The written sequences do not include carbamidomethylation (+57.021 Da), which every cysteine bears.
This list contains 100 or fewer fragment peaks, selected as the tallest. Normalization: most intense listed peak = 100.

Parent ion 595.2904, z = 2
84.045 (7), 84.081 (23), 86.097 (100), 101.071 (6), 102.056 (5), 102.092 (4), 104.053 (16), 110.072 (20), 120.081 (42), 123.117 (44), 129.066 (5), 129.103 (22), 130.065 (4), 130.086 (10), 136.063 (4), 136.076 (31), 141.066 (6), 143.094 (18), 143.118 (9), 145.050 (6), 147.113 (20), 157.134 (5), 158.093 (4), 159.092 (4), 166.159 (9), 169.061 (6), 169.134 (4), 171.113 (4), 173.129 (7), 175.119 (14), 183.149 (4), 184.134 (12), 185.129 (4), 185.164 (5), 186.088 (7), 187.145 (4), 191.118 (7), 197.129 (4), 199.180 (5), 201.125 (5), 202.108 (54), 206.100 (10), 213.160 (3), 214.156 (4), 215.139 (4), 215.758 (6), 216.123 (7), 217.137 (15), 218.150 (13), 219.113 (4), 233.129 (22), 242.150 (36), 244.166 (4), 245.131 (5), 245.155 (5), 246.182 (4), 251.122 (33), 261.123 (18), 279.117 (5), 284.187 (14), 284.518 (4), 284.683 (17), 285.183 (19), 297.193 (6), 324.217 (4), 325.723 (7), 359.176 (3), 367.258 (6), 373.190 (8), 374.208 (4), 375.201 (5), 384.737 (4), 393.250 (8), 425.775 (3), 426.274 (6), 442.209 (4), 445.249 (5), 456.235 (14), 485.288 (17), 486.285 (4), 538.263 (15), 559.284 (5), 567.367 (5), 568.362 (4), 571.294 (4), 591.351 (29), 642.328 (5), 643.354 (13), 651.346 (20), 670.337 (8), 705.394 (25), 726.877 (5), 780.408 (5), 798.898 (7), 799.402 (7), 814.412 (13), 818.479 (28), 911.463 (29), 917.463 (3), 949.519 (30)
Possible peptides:
  MFPYIYAER, 0.99
Modified residues: none; Error: +2.1 ppm
Peak identities:
ion	m/z
immonium E-H2O	84.045
immonium L/I	86.097
immonium E	102.056
immonium M	104.053
immonium F	120.081
immonium Y	136.076
y1-NH3+	158.093
y1+	175.119
a2+	251.122
y4-NH3++	261.123
b2+	279.117
internal-PYI	374.208
y3+	375.201
y7++	456.235
y4+	538.263
y5+	651.346
y6+	814.412
y7+	911.463
Probable co-eluting peptide: AGIMLNPTFVK/2 at m/z 595.83, with b2+ 129.066, y1+ 147.113, b3+ 242.150, y2+ 246.182, b4+ 373.190, y3+ 393.250, y5+ 591.351, y6+ 705.394, y7+ 818.479, y8+ 949.519

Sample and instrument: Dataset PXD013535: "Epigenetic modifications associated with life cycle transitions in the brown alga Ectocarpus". The sample comes from Ectocarpus siliculosus. The sample: strain: Ec32; material: histones from isolated nuclei; extract: acid-extracted histones, SDS-PAGE gel band, protease digest. Protease: trypsin. MS instrument: Q Exactive HF-X | fragmentation: HCD.